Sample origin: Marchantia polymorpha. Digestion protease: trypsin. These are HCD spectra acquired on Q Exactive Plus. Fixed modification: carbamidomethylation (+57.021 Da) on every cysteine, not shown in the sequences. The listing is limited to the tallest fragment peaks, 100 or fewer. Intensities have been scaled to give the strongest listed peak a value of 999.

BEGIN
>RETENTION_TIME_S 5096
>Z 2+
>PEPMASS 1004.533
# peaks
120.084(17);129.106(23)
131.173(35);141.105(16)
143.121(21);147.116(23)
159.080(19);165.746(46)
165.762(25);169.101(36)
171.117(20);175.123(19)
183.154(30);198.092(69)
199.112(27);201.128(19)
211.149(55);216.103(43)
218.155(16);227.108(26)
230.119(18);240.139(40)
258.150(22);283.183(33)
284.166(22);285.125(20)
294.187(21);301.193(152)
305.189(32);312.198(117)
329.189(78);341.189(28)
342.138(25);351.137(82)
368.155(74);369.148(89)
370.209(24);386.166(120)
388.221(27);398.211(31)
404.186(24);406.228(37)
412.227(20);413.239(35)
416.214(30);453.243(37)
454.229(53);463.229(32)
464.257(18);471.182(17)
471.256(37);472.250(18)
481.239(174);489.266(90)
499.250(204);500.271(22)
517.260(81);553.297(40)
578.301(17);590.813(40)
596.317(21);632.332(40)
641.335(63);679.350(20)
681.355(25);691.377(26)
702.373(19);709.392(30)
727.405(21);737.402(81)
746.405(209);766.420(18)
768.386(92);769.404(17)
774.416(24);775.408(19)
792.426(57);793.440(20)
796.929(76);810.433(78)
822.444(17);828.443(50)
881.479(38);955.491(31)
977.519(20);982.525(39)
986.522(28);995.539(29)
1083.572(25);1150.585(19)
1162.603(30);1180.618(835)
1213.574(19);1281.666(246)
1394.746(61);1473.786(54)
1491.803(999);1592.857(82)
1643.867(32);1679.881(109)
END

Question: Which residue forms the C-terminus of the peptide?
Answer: Lysine, K.

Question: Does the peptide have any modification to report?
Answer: No reportable modification.

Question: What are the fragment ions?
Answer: 388.221 (y4-H2O), 406.228 (y4), 413.239 (internal TPLT), 416.214 (b5), 489.266 (a6), 499.250 (b6-H2O), 500.271 (internal PTTLS), 517.260 (b6), 553.297 (y5), 590.813 (y11²⁺), 632.332 (y12-H2O²⁺), 641.335 (y12²⁺), 681.355 (y6), 709.392 (b8-H2O), 737.402 (y14-H2O²⁺), 746.405 (y14²⁺), 768.386 (y7), 796.929 (y15²⁺), 810.433 (b9-H2O), 828.443 (b9), 881.479 (y8), 982.525 (y9), 1083.572 (y10), 1162.603 (y11-H2O), 1180.618 (y11), 1281.666 (y12), 1394.746 (y13), 1473.786 (y14-H2O), 1491.803 (y14), 1592.857 (y15), 1679.881 (y16)

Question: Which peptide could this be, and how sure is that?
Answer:
- GTGLSTPLTPTTLSQFTSAK [confident]

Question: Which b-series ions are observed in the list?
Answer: b5, b6 and b9.

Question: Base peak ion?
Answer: m/z: 1491.803 | Ion: y14 | Description: the last 14 residues (PLTPTTLSQFTSAK), charge 1+